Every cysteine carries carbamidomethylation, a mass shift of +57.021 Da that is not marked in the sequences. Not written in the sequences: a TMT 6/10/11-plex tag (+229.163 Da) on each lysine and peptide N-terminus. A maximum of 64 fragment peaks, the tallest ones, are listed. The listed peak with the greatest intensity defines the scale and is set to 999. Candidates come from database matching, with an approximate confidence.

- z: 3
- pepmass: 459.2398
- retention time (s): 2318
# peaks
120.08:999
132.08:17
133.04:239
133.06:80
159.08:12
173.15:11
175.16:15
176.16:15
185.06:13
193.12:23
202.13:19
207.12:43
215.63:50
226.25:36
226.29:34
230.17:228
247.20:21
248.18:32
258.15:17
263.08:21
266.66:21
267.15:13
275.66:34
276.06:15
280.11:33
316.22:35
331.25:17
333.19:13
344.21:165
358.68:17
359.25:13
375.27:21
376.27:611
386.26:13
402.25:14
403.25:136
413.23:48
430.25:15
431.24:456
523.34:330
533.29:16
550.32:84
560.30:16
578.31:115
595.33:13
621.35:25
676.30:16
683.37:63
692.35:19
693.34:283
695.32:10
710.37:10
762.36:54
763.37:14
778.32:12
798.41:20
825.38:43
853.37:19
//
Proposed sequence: NSFDCFK (99%)
Formula: C56[13C]8H96N12[15N]2O17S
Explained intensity: 81%
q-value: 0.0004
Fragment assignments: immonium F (120.08); immonium C(cam) (133.04); tag ion (230.17); DC internal (276.06); a1 (316.22); b1 (344.21); y1-NH3 (359.25); y1 (376.27); a2 (403.25); b2-H2O (413.23); b2 (431.24); y2 (523.34); a3 (550.32); b3-H2O (560.30); b3 (578.31); y3 (683.37); b4 (693.34); y4 (798.41); b5 (853.37)

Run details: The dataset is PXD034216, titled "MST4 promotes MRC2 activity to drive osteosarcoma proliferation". Origin (species): Homo sapiens. The study examines how the kinase MST4 drives osteosarcoma cell proliferation. SaOS-2 osteosarcoma cells overexpressing MST4 were compared with empty-vector control cells (three dish replicates each) by TMT-labelled quantitative proteomics, with follow-up PRM validation and siRNA knockdown of candidate proteins. Sample details: strain: SaOS-2; material: osteosarcoma cells; tmt mix: MST4 overexpression and empty vector control, three replicates each. Proteolysis was carried out with trypsin. These are HCD spectra acquired on Orbitrap Fusion.